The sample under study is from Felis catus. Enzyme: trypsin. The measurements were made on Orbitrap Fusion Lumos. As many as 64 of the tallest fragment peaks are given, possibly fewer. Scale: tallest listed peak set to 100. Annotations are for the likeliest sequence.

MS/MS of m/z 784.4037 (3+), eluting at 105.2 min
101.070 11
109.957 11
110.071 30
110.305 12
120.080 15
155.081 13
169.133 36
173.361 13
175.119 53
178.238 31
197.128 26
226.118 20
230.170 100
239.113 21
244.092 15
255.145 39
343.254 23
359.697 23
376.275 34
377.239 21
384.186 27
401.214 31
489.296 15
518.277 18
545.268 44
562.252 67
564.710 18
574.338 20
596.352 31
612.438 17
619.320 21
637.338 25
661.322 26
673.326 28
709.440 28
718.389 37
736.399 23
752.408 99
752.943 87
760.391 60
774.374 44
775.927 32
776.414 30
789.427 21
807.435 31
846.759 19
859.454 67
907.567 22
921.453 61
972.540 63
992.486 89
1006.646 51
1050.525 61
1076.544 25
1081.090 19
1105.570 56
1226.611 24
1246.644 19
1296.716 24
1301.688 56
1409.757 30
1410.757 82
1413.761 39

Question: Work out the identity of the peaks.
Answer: 175.119 = y1 +R, 401.214 = y3 +PE, 545.268 = y5 +GS, 673.326 = y6 +Q, 774.374 = y7 +T, 921.453 = y8 +F, 992.486 = y9 +A, 1105.570 = y10 +L, 1301.688 = y12 +PV, 239.113 = b2 +HT, 637.338 = b6, 736.399 = b7 +V, 807.435 = b8 +A, 1050.525 = b10 +NE, 1246.644 = b12 +PV, 789.427 = b15++ +LAF, 384.186 = y3-NH3, 518.277 = b5-H2O, 619.320 = b6-H2O, 718.389 = b7-H2O, 359.697 = b7-H2O++, 101.070 = imm Q, 110.071 = imm H, 120.080 = imm F

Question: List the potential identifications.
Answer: HTPSLTVANEPVLAFTQGSPER
Chance of being right: 0.99
Runners-up: none

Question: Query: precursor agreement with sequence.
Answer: The theoretical value, m/z 784.4045, yields a relative error of -1.0 ppm.